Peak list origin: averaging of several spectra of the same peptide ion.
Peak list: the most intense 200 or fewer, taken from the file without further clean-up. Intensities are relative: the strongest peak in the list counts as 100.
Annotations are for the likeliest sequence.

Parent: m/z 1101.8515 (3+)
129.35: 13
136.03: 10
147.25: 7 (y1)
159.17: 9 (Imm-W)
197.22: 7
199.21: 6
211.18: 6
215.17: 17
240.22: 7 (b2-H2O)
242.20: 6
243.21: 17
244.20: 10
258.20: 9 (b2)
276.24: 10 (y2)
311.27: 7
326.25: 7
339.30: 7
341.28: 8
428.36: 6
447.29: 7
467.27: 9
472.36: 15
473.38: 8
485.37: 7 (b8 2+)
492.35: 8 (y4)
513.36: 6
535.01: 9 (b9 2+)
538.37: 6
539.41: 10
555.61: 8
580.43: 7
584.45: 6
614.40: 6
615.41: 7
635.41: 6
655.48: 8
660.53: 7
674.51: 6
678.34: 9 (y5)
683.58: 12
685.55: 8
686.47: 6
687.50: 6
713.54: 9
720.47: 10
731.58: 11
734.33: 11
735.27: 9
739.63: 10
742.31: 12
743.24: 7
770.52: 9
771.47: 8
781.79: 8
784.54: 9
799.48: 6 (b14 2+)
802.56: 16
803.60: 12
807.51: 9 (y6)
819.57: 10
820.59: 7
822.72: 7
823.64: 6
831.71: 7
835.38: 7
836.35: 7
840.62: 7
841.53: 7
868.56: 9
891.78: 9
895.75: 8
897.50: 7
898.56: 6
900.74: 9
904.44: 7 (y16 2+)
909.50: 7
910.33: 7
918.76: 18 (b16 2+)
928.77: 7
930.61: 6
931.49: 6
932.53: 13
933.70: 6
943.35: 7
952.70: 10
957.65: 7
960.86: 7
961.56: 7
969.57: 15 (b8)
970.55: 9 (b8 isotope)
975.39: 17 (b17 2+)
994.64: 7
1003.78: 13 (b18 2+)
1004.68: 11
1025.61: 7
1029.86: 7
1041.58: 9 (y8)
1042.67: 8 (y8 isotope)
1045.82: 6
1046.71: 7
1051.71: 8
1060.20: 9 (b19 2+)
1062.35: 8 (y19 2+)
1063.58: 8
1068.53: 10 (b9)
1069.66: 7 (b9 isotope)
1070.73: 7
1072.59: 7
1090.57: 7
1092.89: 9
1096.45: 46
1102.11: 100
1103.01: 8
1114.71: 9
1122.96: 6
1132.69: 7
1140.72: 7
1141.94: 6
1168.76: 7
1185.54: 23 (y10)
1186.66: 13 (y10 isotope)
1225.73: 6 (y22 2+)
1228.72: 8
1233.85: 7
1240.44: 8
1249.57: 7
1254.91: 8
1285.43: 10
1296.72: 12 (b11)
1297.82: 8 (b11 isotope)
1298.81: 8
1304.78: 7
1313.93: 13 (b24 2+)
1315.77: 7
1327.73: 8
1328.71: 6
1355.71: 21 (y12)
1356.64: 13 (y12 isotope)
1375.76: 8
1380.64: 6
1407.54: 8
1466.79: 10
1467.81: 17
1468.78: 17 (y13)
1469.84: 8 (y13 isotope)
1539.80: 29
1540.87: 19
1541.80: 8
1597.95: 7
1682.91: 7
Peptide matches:
* QESDRHTDVLDSITTHLGIGSYAEWSEEK, 99%
Elemental formula: C141H215N39O53; Share of listed intensity explained: 24%

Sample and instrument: The biological material was derived from Zea mays. The fragmentation method was HCD. Fragment m/z values are accurate only to about 0.5.